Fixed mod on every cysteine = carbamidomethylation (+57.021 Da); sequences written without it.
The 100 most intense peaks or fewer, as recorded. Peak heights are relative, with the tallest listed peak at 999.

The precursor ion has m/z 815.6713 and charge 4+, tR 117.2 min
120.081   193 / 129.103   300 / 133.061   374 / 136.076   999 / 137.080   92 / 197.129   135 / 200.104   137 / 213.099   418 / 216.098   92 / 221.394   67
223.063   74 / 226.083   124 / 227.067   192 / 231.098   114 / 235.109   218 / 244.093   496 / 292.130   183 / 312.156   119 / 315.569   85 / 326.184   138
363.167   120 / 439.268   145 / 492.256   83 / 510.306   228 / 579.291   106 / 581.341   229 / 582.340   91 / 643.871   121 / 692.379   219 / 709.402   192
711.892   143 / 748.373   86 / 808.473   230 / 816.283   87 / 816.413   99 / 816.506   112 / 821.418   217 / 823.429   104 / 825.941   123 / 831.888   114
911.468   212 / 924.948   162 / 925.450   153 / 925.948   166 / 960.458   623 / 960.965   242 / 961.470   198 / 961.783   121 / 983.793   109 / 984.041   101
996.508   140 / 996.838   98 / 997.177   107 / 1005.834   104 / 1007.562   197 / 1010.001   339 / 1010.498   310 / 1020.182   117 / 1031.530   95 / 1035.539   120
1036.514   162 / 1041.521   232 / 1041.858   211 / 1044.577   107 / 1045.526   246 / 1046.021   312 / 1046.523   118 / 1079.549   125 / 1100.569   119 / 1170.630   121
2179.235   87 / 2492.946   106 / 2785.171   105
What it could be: {"DFFNGKELNKSINPDEAVAYGAAVQAAILHG": "90%"}
Chemical formula: C146H223N39O46 | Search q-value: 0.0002 | Order not fixed by the main ion series: D1-E16, G21-A23, H30-G31
Ions assigned: 136.076: immonium Y, 960.458: b17++, 213.099: y2, 1010.001: b18++, 1046.021: b19++ isotope, 1010.498: b18++ isotope, 1045.526: b19++, 960.965: b17++ isotope, 808.473: y8, 581.341: y6, 510.306: y5, 692.379: y7-NH3, 235.109: a2, 961.470: b17++ 2nd isotope, 1007.562: y11, 120.081: immonium F, 709.402: y7, 292.130: internal AYG, 925.948: b16++ 2nd isotope, 924.948: b16++, 1036.514: b19-H2O++, 925.450: b16++ isotope, 439.268: y4, 326.184: y3, 200.104: internal QA, 1170.630: y12, 363.167: internal AYGA, 1046.523: b19++ 2nd isotope, 137.080: immonium Y isotope, 582.340: y6 isotope

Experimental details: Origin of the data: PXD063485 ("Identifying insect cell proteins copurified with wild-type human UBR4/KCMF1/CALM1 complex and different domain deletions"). Sample from Trichoplusia ni. Recorded for this sample: strain: High Five cells; material: purified recombinant human UBR4/KCMF1/CALM1 complex with copurified insect proteins; extract: HisTrap affinity and size-exclusion purification. Proteins were proteolysed with Asp-N. The fragmentation method was HCD, and the measurements were made on Orbitrap Exploris 480.